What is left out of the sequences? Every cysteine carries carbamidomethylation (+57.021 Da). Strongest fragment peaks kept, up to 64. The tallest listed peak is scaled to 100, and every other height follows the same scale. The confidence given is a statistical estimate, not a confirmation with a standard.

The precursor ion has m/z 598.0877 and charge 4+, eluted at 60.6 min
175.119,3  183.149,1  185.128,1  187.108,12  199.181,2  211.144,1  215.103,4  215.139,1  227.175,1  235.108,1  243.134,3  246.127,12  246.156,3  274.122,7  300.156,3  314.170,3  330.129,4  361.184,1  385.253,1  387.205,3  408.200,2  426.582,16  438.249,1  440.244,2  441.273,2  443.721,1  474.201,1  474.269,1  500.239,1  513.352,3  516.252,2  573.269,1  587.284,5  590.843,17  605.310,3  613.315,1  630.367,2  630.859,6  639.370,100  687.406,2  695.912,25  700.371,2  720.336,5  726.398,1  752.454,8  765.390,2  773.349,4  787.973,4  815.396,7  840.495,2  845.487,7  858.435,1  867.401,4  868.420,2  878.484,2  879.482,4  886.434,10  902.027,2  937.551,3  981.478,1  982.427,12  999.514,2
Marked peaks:
175.119 → y1
385.253 → y3
513.352 → y4
840.495 → y7
590.843 → y10 2+
639.370 → y11 2+
426.582 → y11 3+
695.912 → y12 2+
752.454 → y13 2+
787.973 → y14 2+
845.487 → y15 2+
902.027 → y16 2+
937.551 → y17 2+
274.122 → b2
387.205 → b3
516.252 → b4
587.284 → b5
700.371 → b6
815.396 → b7
886.434 → b8
999.514 → b9
630.367 → y11-H2O 2+
630.859 → y11-NH3 2+
868.420 → b8-H2O
246.127 → a2
858.435 → a8
183.149 → internal LP-CO
185.128 → internal AL
199.181 → internal LI-CO
211.144 → internal LP
215.139 → internal IE-CO
227.175 → internal LI
243.134 → internal IE
300.156 → internal ALD
314.170 → internal IEA
438.249 → internal PPSR
Likeliest peptide: CLIEALDAILPPSRPTEKPLR
Estimated probability: 0.99
Could also be: none found
Modifications: only the fixed ones
Formula: C106H181N29O31S
Share of listed intensity explained: 77%
Source protein: Elongation factor 1-alpha (PSYICH_LOCUS4170, A0A9P0CKU5)
Position in protein: 227-247

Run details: Biological source: Psylliodes chrysocephalus. Experimental condition: material: whole body, adult females (pool of 4). Digestion enzyme: trypsin. The measurements used Q Exactive as the mass spectrometer and HCD for fragmentation.